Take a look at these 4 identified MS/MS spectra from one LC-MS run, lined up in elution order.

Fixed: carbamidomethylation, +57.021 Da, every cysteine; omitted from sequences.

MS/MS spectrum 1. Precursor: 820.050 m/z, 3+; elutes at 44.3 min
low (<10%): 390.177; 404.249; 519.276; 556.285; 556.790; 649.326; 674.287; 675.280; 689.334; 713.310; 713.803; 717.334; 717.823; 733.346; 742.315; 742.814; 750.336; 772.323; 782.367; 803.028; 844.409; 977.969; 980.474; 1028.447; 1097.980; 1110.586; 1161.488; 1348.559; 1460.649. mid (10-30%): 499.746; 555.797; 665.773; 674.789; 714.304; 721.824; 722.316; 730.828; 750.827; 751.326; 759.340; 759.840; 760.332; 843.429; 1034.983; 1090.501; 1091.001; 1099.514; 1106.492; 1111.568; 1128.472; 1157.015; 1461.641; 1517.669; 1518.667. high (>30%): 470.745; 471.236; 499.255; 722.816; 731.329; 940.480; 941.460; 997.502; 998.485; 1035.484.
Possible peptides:
- NFQNGKDQNDWIGPPNNN[Deamidated]GVTK [highly likely]
Share of listed intensity explained: 56% | Neutral mass: 2457.128 Da | Order not shown by the fragments: N1-Q3, G5-K6, D7-D10, P15-N17, G19-K22
Ion assignments:
y10+	998.485
y9++	471.236
b12++ iso1	731.329
y9+	941.460
b12-NH3++ iso1	722.816
b12++	730.828
y10++	499.746
y20-NH3++ iso1	1091.001
b12-NH3++	722.316
b13-NH3++ iso1	751.326
b13+ iso1	1518.667
b13-NH3++	750.827
b13++ iso1	759.840
b13++	759.340
b11++ iso1	674.789
y19++	1034.983
y20-NH3++	1090.501
b12-H2O++	721.824
y11+	1111.568
b11-NH3++	665.773
b13+	1517.669
b12+	1460.649
b11++	674.287
b3+	390.177
y8+	844.409
y18++	977.969
y10-H2O+	980.474
y4+	404.249
y5+	519.276
y11++	556.285
y12++	649.326
b13-H2O++	750.336
b9-H2O+	1028.447
b10+	1161.488
b6+	689.334

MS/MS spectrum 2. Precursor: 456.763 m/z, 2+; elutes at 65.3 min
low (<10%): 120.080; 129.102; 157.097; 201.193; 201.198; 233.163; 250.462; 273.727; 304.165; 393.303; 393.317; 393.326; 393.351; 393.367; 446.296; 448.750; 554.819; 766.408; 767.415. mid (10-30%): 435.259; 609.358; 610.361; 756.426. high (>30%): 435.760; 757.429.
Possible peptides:
- [Carbamyl]-IFYSVLK [highly likely]
Share of listed intensity explained: 20% | Source protein: Pro-epidermal growth factor (Egf, P01132) | Protein's organism: Mus musculus | Neutral mass: 911.511 Da | Order not shown by the fragments: S4-L6
Ion assignments:
y6+	756.426
y5+	609.358
b2+	304.165
a1+	129.102
y4+	446.296
b6+	766.408
imm(F)	120.080
b1+	157.097

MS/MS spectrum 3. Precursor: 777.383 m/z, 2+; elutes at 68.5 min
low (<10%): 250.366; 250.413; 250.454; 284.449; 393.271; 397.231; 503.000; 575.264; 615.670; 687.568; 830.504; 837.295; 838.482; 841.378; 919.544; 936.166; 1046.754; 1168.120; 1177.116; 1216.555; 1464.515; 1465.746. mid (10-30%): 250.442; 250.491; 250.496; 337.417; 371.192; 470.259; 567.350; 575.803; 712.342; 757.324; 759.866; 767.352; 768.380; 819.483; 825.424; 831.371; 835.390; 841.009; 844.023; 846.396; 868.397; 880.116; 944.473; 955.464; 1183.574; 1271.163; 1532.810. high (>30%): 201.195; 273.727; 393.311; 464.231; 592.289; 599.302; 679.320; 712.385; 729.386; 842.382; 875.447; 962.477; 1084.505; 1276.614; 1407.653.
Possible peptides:
- [Carbamyl]-DLVVELYSQWMK [highly likely]
Share of listed intensity explained: 59% | Source protein: Aminopeptidase N (Anpep, P97449) | Protein's organism: Mus musculus | Neutral mass: 1552.751 Da | Order not shown by the fragments: D1-V3
Ion assignments:
y5+	679.320
b7+	875.447
b11+	1407.653
y3+	464.231
b6+	712.385
b8+	962.477
b10+	1276.614
y4+	592.289
y6+	842.382
b5+	599.302
y8+	1084.505
y9+	1183.574
b4+	470.259
p-H2O++	768.380
b3+	371.192
y7+	955.464
b8-H2O+	944.473
y4-NH3+	575.264

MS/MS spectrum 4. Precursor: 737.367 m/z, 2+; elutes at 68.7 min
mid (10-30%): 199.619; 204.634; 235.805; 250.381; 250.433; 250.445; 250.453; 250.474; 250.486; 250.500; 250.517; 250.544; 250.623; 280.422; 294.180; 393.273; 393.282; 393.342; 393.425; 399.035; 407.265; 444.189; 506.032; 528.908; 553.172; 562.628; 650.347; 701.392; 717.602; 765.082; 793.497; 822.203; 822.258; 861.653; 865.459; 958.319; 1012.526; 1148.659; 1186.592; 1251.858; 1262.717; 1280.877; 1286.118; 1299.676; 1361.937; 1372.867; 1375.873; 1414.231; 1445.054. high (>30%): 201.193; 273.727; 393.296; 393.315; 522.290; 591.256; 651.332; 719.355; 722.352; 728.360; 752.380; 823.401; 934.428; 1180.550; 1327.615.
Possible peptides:
- [Carbamyl]-MLSSFLTEDLFK [highly likely]
Share of listed intensity explained: 48% | Source protein: Aminopeptidase N (Anpep, P97449) | Protein's organism: Mus musculus | Neutral mass: 1472.719 Da | Order not shown by the fragments: none
Ion assignments:
p-H2O++	728.360
y4+	522.290
b11+	1327.615
y6+	752.380
b8-H2O+	934.428
b5-H2O+	591.256
y5+	651.332
b6+	722.352
b10+	1180.550
b7+	823.401
y7+	865.459
y8+	1012.526
y11++	650.347
b4-H2O+	444.189
y10+	1186.592
y11+	1299.676
y2+	294.180
y3+	407.265

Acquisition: In terms of species, the sample is from Mus musculus. Experimental condition: genotype: humanized sickle cell disease (Townes); material: urinary exosomes. Digestion: trypsin. Fragment spectra were generated by CID and measured on LTQ Orbitrap.